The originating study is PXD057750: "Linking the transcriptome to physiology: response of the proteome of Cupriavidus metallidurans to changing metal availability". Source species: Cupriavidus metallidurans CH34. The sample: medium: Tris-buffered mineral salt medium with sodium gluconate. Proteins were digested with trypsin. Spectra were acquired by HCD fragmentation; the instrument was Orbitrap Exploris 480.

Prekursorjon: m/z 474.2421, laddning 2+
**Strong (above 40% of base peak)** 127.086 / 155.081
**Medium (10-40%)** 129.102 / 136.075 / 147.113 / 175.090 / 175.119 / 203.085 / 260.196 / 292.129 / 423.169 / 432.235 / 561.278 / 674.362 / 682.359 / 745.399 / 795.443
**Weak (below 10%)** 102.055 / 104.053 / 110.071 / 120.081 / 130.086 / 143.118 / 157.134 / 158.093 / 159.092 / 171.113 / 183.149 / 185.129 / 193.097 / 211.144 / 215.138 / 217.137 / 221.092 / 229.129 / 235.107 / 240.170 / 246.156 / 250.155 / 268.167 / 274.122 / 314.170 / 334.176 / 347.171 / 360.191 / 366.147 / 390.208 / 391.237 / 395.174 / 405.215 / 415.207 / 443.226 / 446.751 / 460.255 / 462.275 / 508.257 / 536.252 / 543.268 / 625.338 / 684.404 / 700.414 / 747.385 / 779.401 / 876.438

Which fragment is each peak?
* 102.055 = immonium E
* 104.053 = immonium M
* 158.093 = y1-NH3
* 159.092 = immonium W
* 175.090 = a2
* 175.119 = y1
* 203.085 = b2
* 229.129 = y2-NH3
* 246.156 = y2
* 274.122 = b3
* 314.170 = ALE internal
* 415.207 = y3-NH3
* 432.235 = y3
* 543.268 = y4-H2O
* 561.278 = y4
* 674.362 = y5
* 745.399 = y6
* 876.438 = y7

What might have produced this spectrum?
1) AMALEWAR, confident, 99%

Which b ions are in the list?
b2 and b3.

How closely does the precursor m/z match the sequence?
Compared with the calculated m/z (474.2420), the error amounts to +0.2 ppm.